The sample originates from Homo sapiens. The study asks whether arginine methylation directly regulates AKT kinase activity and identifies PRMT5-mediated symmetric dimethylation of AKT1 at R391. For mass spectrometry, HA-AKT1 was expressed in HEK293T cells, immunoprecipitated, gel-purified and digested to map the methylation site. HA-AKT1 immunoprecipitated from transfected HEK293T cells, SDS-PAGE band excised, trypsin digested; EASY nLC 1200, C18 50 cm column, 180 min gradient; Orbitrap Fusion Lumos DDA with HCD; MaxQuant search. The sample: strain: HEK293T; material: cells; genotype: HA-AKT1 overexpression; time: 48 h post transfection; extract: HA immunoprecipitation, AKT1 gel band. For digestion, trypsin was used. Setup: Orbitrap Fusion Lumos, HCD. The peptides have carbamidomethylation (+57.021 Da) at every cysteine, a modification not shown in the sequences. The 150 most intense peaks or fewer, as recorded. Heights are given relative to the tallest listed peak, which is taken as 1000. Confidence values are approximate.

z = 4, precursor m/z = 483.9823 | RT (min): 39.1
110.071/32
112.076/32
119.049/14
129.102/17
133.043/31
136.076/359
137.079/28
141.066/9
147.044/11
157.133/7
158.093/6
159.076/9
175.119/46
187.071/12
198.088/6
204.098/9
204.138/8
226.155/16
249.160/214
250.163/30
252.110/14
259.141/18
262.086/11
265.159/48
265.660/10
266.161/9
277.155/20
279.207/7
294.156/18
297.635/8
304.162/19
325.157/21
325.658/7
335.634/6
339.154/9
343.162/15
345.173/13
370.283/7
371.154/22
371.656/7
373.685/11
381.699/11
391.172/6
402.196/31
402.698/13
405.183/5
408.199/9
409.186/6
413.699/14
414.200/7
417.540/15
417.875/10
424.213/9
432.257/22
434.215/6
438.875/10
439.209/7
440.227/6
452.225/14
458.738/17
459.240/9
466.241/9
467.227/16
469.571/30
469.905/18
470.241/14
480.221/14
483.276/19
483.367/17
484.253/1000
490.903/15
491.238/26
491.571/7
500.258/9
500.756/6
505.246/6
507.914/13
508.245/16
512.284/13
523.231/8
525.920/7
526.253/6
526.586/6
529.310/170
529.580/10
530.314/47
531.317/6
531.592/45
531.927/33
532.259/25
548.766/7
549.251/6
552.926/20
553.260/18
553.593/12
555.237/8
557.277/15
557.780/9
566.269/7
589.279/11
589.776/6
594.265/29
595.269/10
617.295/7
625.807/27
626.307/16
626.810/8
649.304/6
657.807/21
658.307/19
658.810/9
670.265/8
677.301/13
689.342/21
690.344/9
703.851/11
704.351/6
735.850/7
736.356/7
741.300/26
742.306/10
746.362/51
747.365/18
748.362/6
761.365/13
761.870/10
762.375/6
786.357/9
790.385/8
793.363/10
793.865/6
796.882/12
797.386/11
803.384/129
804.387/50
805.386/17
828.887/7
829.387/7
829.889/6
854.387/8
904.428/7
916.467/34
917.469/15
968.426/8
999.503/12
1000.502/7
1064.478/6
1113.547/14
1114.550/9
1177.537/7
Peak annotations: y1 = 175.119, y2 = 304.162, y3 = 432.257, y4 = 529.310, y4^2 = 265.159, y5 = 689.342, y5^2 = 345.173, y6 = 746.362, y6^2 = 373.685, y7 = 803.384, y7^2 = 402.196, y8 = 916.467, y8^2 = 458.738, y10 = 1177.537, y10^2 = 589.279, y11^2 = 657.807, y11^3 = 438.875, y12^2 = 735.850, y12^3 = 490.903, y13^2 = 793.363, y14^2 = 828.887, y14^3 = 552.926, b2 = 277.155, y1-17 = 158.093, y4-17 = 512.284, y7-17 = 786.357, y9-64 = 999.503, y10-64 = 1113.547, y10-64^2 = 557.277, y11-64^2 = 625.807, y12-64^2 = 703.851, y13-64^2 = 761.365, y14-64^2 = 796.882, a2 = 249.160, internal AD-28 = 159.076, internal AD = 187.071, internal PK = 226.155, internal HN = 252.110, internal NM[Oxidation] = 262.086, internal K[Formyl]H-28 = 266.161, internal K[Formyl]H = 294.156, internal ADK[Formyl] = 343.162, internal K[Formyl]HN = 408.199, internal DK[Formyl]H = 409.186, internal ADK[Formyl]H = 480.221, internal K[Formyl]HNM[Oxidation] = 555.237, Imm-H = 110.071, Imm-C(cam) = 133.043, Imm-Y = 136.076, Imm-Y M+1 = 137.079, a2 M+1 = 250.163, y4^2 M+1 = 265.660, y7^2 M+1 = 402.698, y11^3 M+1 = 439.209, y8^2 M+1 = 459.240, y12^3 M+1 = 491.238, y12^3 M+2 = 491.571, y4 M+1 = 530.314, y4 M+2 = 531.317, y14^3 M+1 = 553.260, y14^3 M+2 = 553.593, y10-64^2 M+1 = 557.780, y10^2 M+1 = 589.776, y11-64^2 M+1 = 626.307, y11-64^2 M+2 = 626.810, y11^2 M+1 = 658.307, y11^2 M+2 = 658.810, y5 M+1 = 690.344, y12-64^2 M+1 = 704.351, y12^2 M+1 = 736.356, y6 M+1 = 747.365, y6 M+2 = 748.362, y13-64^2 M+1 = 761.870, y13-64^2 M+2 = 762.375, y13^2 M+1 = 793.865, y14-64^2 M+1 = 797.386, y7 M+1 = 804.387, y7 M+2 = 805.386, y14^2 M+1 = 829.387, y14^2 M+2 = 829.889, y8 M+1 = 917.469, y9-64 M+1 = 1000.502, y10-64 M+1 = 1114.550
First choice: YIADK[Formyl]HNM[Oxidation]LGGCPKER (high, 90%)
Calculated mass: 1931.8982 Da; Precursor mass error: +1.0 ppm; Explained intensity: 54%; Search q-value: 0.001; Protein match: Glutathione S-transferase class-mu 26 kDa isozyme (P08515); Species: Schistosoma japonicum; Observed mass: 1931.900 Da